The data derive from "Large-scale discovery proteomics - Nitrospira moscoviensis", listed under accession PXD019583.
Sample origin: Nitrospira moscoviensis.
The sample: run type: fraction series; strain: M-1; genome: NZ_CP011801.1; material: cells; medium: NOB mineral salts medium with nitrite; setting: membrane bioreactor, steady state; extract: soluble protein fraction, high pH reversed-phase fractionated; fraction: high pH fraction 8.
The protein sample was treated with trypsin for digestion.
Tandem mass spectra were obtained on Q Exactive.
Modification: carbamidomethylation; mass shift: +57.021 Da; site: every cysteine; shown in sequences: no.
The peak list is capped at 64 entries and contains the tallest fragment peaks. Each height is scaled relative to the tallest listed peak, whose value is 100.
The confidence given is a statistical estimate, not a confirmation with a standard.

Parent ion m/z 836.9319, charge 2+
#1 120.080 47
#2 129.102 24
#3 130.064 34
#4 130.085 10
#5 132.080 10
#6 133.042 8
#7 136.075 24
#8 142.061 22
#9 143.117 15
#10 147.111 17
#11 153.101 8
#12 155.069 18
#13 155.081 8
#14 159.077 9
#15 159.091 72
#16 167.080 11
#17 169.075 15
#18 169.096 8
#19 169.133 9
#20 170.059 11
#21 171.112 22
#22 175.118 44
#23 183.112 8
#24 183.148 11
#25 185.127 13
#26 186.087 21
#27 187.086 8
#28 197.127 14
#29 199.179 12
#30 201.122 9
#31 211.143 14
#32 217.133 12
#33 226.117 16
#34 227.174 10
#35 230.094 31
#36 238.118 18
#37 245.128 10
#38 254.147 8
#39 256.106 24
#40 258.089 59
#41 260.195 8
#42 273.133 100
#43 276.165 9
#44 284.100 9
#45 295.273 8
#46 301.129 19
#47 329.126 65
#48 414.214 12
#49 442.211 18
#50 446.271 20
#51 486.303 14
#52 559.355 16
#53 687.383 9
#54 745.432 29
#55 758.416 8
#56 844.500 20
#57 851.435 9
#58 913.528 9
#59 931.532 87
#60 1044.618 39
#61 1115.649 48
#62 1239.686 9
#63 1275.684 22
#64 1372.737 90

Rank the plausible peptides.
* NWPCAISVWLGLTR, probability 98%

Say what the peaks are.
133.042 → imm C(cam)
143.117 → internal LG-CO
159.091 → imm W
171.112 → internal LG
175.118 → y1
183.112 → internal IS-H2O
185.127 → internal AI
201.122 → internal IS
230.094 → internal PC-CO
258.089 → internal PC
273.133 → a2
276.165 → y2
284.100 → b2-NH3
301.129 → b2
329.126 → internal PCA
442.211 → internal PCAI
446.271 → y4
559.355 → y5
745.432 → y6
844.500 → y7
913.528 → y8-H2O
931.532 → y8
1044.618 → y9
1115.649 → y10
1275.684 → y11
1372.737 → y12

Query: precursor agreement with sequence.
The computed m/z is 836.9350; the error is therefore -3.8 ppm.

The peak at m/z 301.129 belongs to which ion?
You are looking at b2 at m/z 301.129, which corresponds to the first 2 residues (NW), charge 1+.

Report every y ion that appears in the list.
y1, y2, y4, y5, y6, y7, y8, y9, y10, y11 and y12.

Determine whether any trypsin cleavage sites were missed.
Missed sites: 0.